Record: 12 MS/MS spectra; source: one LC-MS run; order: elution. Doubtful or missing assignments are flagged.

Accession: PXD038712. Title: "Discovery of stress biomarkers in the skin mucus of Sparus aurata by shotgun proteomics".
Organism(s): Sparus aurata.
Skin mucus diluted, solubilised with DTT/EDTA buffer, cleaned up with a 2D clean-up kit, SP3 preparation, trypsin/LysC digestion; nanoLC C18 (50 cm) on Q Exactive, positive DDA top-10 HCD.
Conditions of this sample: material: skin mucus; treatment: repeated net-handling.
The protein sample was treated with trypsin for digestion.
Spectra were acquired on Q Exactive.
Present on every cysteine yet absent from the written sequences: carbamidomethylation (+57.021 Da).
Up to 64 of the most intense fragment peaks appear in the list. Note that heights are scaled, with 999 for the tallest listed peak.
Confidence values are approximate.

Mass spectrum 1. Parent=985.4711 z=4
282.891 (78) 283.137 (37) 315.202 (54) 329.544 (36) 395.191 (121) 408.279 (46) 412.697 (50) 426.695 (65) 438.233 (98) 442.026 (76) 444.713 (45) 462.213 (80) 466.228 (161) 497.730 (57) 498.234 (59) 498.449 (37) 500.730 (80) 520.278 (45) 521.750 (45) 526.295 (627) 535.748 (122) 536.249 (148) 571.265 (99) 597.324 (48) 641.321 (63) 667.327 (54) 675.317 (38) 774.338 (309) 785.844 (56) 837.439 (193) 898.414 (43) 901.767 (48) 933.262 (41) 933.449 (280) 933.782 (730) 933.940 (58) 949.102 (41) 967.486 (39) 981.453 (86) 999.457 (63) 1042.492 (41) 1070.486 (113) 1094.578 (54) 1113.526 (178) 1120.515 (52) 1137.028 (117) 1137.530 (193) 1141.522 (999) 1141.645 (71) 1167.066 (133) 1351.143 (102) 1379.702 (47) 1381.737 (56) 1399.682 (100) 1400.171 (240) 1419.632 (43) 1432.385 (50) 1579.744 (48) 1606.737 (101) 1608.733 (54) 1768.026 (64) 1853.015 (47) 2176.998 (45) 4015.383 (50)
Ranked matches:
1. FPEREDPQAAPPAEAPIQENGEAN(deam)GEVKEPVDPNAPK (45%)
2. FPEREDPQAAPPAEAPIQEN(deam)GEANGEVKEPVDPNAPK (40%)
Positional isomers that this scan does not fully resolve.
Taxon: Sparus aurata
Labelled peaks (first sequence): 283.137 is int(PNA); 315.202 is y3; 395.191 is int(PPAE); 466.228 is int(PPAEA); 526.295 is y5; 535.748 is b9^2; 536.249 is b9^2 M+1; 571.265 is b10^2; 597.324 is y11^2; 641.321 is y6; 774.338 is b6; 837.439 is y8; 933.449 is y18^2; 981.453 is b8-18; 999.457 is b8; 1042.492 is a9; 1070.486 is b9; 1094.578 is y10; 1113.526 is a10; 1141.522 is b10; 1167.066 is y22^2; 1351.143 is y26^2; 1379.702 is y13; 1399.682 is y27^2; 1606.737 is b15

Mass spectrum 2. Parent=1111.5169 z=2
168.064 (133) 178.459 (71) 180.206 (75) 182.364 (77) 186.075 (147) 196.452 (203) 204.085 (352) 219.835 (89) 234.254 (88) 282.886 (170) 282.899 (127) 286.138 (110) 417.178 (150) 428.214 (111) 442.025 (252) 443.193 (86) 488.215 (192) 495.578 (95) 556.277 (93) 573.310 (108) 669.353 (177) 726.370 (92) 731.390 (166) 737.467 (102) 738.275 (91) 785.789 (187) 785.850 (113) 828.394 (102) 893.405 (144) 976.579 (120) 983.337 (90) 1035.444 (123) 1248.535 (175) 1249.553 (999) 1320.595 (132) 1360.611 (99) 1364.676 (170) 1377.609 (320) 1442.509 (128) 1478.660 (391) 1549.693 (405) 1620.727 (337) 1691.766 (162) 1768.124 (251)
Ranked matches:
1. MLGDIAAATGAPMGASNTNSTNR via the M+1 peak (90%)
Modified residues: none
Calculated monoisotopic mass: 2220.0263 Da
Intensity explained: 40%
Taxon: Sparus aurata
Labelled peaks: 286.138 is int(LGD); 417.178 is b4; 893.405 is y8; 1249.553 is y12; 1320.595 is y13; 1377.609 is y14; 1478.660 is y15; 1549.693 is y16; 1620.727 is y17; 1691.766 is y18

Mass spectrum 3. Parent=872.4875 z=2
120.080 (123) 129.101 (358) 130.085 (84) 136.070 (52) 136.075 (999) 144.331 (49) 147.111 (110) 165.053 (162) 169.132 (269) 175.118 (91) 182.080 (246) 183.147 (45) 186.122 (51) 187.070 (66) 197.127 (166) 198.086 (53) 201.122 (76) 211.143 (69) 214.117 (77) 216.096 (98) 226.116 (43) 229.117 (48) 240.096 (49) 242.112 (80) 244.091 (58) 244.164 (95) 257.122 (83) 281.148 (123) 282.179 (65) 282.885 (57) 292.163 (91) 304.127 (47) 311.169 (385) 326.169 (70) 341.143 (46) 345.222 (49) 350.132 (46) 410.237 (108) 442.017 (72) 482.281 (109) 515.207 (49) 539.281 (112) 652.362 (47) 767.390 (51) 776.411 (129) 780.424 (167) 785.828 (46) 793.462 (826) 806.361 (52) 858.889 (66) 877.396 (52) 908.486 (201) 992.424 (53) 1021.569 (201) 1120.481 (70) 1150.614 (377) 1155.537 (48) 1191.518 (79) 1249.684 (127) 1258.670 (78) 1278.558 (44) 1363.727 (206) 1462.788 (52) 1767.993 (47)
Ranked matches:
1. LAPVNVEIDPTIHGIR (99%)
Modified residues: none
Calculated monoisotopic mass: 1742.9679 Da
Error: -4.3 ppm
Intensity explained: 39%
Taxon: Sparus aurata
Peptide ends: one end was not made by the enzyme
Labelled peaks: 175.118 is y1; 282.179 is b3; 311.169 is int(PVN); 326.169 is int(IDP); 345.222 is y3; 410.237 is int(PVNV); 482.281 is y4; 539.281 is int(PVNVE); 652.362 is int(PVNVEI); 780.424 is y14^2; 793.462 is y7; 908.486 is y8; 1021.569 is y9; 1150.614 is y10; 1249.684 is y11; 1363.727 is y12; 1462.788 is y13

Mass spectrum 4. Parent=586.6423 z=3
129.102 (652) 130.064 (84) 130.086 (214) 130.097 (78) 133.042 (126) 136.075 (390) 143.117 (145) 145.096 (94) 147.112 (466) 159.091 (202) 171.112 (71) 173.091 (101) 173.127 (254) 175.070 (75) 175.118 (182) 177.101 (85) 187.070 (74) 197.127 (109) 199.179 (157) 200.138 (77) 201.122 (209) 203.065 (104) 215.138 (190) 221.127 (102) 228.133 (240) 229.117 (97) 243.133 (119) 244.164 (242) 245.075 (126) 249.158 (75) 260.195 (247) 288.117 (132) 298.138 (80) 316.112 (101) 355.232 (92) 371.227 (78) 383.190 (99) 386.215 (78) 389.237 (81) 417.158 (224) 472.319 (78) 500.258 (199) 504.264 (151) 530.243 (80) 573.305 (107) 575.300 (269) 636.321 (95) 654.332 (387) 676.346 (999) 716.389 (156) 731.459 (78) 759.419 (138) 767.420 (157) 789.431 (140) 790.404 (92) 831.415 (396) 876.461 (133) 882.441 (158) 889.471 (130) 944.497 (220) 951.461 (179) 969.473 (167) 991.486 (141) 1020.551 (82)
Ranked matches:
1. KWAGGPGLDSITADEIK (99%)
Modified residues: none
Calculated monoisotopic mass: 1756.8996 Da
Error: +3.1 ppm
Intensity explained: 68%
Taxon: Sparus aurata
Peptide ends: one end was not made by the enzyme
Labelled peaks: 129.102 is y1-18; 130.086 is y1-17; 143.117 is int(GL-28); 145.096 is int(TA-28); 147.112 is y1; 159.091 is W immonium; 171.112 is int(GL); 173.091 is int(TA); 173.127 is int(SI-28); 175.070 is int(DS-28); 187.070 is int(AD); 197.127 is int(IT-18); 201.122 is int(SI); 203.065 is int(DS); 215.138 is int(IT); 229.117 is int(LD); 243.133 is int(EI); 245.075 is int(DE); 260.195 is y2; 288.117 is int(TAD); 316.112 is int(ADE); 371.227 is y3-18; 383.190 is int(PGLD); 386.215 is b3; 389.237 is y3; 417.158 is int(TADE); 500.258 is b5; 504.264 is y4; 575.300 is y5; 636.321 is b7-18; 654.332 is b7; 676.346 is y6; 767.420 is b8; 789.431 is y7; 876.461 is y8; 882.441 is b9; 951.461 is b10-18; 969.473 is b10; 991.486 is y9

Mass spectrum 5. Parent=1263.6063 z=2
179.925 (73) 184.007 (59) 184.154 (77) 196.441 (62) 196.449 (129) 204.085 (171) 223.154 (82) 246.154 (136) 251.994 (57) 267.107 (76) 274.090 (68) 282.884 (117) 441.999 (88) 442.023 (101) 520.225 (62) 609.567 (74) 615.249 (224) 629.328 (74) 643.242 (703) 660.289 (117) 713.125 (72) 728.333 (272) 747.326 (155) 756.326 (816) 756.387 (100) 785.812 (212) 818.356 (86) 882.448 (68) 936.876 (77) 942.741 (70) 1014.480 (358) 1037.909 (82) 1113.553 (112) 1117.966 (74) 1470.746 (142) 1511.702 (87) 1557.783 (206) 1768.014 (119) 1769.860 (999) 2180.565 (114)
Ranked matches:
1. FNDEHIPDSPFIVPVASPSDDAR via the M+1 peak (90%)
Modified residues: none
Calculated monoisotopic mass: 2524.1870 Da
Intensity explained: 66%
Taxon: Sparus aurata
Labelled peaks: 246.154 is y2; 267.107 is int(EH); 615.249 is a5; 643.242 is b5; 660.289 is y6; 728.333 is a6; 747.326 is y7; 756.326 is b6; 818.356 is y8; 1014.480 is y10; 1113.553 is y11; 1470.746 is y14; 1511.702 is b13; 1557.783 is y15; 1769.860 is y17

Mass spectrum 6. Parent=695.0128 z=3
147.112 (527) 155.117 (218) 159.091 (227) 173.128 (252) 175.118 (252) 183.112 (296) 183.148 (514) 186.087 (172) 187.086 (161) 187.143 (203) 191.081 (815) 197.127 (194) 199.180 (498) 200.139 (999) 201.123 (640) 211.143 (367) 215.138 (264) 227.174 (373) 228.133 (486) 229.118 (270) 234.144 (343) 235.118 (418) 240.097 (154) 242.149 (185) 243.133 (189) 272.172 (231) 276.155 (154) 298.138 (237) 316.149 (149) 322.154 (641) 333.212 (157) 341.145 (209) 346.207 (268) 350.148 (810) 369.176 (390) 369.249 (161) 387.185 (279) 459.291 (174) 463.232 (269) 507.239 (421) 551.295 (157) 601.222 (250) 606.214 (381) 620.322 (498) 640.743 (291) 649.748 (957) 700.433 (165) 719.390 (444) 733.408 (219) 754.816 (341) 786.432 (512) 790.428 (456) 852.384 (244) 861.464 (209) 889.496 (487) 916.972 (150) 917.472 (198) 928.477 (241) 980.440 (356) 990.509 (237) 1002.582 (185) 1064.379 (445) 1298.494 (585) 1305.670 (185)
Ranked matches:
1. NSPHSVTEQLEQILGDTSK (90%)
Modified residues: none
Calculated monoisotopic mass: 2082.0229 Da
Error: -3.0 ppm
Intensity explained: 14%
Taxon: Sparus aurata
Labelled peaks: 147.112 is y1; 234.144 is y2; 507.239 is y5; 620.322 is y6; 733.408 is y7; 852.384 is b8; 861.464 is y8; 980.440 is b9; 990.509 is y9

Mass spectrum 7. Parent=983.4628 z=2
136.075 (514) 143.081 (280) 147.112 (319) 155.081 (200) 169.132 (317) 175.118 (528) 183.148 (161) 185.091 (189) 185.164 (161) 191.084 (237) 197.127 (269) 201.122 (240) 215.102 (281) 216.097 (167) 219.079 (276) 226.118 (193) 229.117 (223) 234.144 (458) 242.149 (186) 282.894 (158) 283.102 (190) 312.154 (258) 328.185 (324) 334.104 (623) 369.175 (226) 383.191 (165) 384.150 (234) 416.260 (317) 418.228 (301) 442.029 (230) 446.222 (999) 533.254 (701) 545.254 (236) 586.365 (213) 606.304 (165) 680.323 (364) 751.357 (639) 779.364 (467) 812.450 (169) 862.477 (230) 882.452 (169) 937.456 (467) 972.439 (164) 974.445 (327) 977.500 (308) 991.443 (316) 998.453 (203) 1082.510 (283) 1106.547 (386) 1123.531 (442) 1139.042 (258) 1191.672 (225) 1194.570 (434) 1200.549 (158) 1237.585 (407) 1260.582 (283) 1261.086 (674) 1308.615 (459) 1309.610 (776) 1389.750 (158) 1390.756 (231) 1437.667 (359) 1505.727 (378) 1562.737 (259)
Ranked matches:
1. QGNTQEAMEDFEAVLQR (90%)
Modified residues: none
Calculated monoisotopic mass: 1964.8898 Da
Error: +10.8 ppm
Intensity explained: 19%
Taxon: Sparus aurata
Labelled peaks: 175.118 is y1; 283.102 is b3-17; 384.150 is b4-17; 416.260 is y3; 586.365 is y5; 862.477 is y7; 974.445 is prec-18^2; 977.500 is y8; 1106.547 is y9; 1237.585 is y10; 1308.615 is y11; 1437.667 is y12

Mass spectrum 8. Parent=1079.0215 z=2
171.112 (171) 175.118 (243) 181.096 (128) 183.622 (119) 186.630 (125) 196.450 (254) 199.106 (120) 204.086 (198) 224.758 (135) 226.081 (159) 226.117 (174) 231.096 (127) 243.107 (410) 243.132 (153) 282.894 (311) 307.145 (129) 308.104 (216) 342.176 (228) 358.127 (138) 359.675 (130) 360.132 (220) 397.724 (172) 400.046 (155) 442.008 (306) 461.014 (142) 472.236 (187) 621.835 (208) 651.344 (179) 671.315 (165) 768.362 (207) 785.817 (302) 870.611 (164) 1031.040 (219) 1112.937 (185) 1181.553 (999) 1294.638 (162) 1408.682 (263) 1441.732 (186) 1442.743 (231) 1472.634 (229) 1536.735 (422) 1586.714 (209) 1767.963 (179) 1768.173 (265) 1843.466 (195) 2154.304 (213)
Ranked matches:
1. FCQALGANLPSFTSNLEMR via the M+1 peak (90%)
Modified residues: only the fixed ones
Calculated monoisotopic mass: 2155.0190 Da
Intensity explained: 29%
Taxon: Sparus aurata
Labelled peaks: 175.118 is y1; 243.107 is int(GAN); 308.104 is b2; 360.132 is int(CQA); 1181.553 is y10; 1294.638 is y11; 1408.682 is y12; 1536.735 is y14

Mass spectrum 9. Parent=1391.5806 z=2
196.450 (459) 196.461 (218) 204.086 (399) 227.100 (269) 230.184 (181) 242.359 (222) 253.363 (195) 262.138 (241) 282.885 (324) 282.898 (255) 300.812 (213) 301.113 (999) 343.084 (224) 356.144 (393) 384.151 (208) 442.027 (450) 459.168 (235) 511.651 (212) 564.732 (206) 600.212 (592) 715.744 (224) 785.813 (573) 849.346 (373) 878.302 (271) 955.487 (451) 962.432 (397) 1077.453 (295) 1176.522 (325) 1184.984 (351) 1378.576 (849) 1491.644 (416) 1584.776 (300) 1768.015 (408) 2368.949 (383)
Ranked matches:
1. DGQLPEEEDYDLSDVDLDDDLEKD (90%)
Modified residues: none
Calculated monoisotopic mass: 2781.1512 Da
Error: -1.6 ppm
Intensity explained: 48%
Taxon: Sparus aurata
Peptide ends: one end was not made by the enzyme
Labelled peaks: 262.138 is y2; 301.113 is b3; 356.144 is int(PEE); 459.168 is int(DLDD); 600.212 is int(PEEED); 849.346 is y7; 962.432 is y8; 1077.453 is y9; 1176.522 is y10; 1184.984 is y20^2; 1378.576 is y12; 1491.644 is y13; 2368.949 is y20

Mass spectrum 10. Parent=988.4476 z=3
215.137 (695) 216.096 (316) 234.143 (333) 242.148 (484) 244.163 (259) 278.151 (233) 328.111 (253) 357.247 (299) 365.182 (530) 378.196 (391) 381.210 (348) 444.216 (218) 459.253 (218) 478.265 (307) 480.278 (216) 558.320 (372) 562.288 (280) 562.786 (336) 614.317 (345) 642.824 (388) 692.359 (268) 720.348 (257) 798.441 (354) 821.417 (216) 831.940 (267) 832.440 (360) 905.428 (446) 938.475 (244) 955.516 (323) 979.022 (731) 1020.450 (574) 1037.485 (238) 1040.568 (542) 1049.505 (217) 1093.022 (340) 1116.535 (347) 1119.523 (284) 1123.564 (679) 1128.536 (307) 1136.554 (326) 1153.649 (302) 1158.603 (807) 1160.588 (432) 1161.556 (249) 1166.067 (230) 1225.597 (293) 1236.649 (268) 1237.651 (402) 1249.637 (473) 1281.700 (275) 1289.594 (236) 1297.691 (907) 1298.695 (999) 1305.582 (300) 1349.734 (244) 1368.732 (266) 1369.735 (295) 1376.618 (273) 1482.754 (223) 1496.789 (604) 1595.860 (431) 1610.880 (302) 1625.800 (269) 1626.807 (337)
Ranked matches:
1. SFSSAGAGFSAGGAGFN(deam)LADAVDNANDISGSK (80%)
2. SFSSAGAGFSAGGAGFNLADAVDNANDISGSK via the M+1 peak (10%)
The extra dalton could be deamidation or an isotope peak.
Taxon: Sparus aurata
Labelled peaks (first sequence): 234.143 is y2; 378.196 is y4; 444.216 is y9-18^2; 720.348 is y7; 905.428 is y9; 1020.450 is y10; 1119.523 is y11; 1305.582 is y13; 1376.618 is y14

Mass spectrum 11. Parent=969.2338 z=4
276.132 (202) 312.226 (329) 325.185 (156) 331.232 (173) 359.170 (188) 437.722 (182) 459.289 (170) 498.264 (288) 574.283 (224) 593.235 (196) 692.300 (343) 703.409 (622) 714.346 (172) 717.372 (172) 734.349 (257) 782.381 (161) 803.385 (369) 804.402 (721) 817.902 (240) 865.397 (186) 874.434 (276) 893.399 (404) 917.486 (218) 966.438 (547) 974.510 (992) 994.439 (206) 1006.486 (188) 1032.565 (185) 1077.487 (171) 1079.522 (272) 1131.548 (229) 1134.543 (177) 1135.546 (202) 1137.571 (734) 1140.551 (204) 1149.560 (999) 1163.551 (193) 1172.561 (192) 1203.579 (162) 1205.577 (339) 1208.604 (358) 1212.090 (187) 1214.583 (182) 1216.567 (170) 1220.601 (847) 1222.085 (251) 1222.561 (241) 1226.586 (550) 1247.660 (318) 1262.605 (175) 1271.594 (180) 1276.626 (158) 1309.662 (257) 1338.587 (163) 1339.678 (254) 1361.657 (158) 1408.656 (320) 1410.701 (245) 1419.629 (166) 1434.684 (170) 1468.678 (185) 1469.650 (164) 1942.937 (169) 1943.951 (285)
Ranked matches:
1. IVVYGDDMLQAVEPNSAKPFNFQTAYGLSEEQALK via the M+1 peak (90%)
Modified residues: none
Calculated monoisotopic mass: 3871.8979 Da
Intensity explained: 43%
Taxon: Sparus aurata
Labelled peaks: 312.226 is b3; 331.232 is y3; 359.170 is int(PFN); 459.289 is y4; 498.264 is int(PNSAK); 717.372 is y6; 804.402 is y7; 893.399 is b8; 917.486 is y8; 974.510 is y9; 1006.486 is b9; 1079.522 is b20-17^2; 1134.543 is b10; 1135.546 is b10 M+1; 1137.571 is y10; 1205.577 is b11; 1208.604 is y11; 1212.090 is y22-17^2; 1220.601 is y22^2; 1309.662 is y12; 1361.657 is y25-17^2; 1942.937 is y17; 1943.951 is y17 M+1

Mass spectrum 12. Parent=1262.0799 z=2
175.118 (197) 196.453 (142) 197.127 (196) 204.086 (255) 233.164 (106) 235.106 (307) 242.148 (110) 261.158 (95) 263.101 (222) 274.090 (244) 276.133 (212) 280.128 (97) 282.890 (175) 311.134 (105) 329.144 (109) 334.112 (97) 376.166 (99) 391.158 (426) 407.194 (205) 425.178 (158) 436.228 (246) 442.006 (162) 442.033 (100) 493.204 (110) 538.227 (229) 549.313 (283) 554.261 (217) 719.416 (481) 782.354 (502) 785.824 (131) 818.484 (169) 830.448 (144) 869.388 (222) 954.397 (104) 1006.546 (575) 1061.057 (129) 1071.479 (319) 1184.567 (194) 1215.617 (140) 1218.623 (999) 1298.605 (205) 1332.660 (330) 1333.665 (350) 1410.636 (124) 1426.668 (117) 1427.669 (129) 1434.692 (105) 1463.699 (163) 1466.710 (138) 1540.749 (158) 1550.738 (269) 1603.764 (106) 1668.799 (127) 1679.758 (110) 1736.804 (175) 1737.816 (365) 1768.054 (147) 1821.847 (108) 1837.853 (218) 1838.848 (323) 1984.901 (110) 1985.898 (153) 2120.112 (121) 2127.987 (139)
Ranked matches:
1. DFQFFTGESMNPDGMVGLLNFR via the M+1 peak (99%)
Modified residues: none
Calculated monoisotopic mass: 2521.1406 Da
Intensity explained: 52%
Taxon: Sparus aurata
Labelled peaks: 175.118 is y1; 235.106 is a2; 263.101 is b2; 276.133 is int(FQ); 391.158 is b3; 436.228 is y3; 538.227 is b4; 549.313 is y4; 719.416 is y6; 818.484 is y7; 954.397 is b8-18; 1006.546 is y9; 1218.623 is y11; 1332.660 is y12; 1333.665 is y12 M+1; 1463.699 is y13; 1550.738 is y14; 1736.804 is y16; 1737.816 is y16 M+1; 1837.853 is y17; 1838.848 is y17 M+1; 1984.901 is y18; 1985.898 is y18 M+1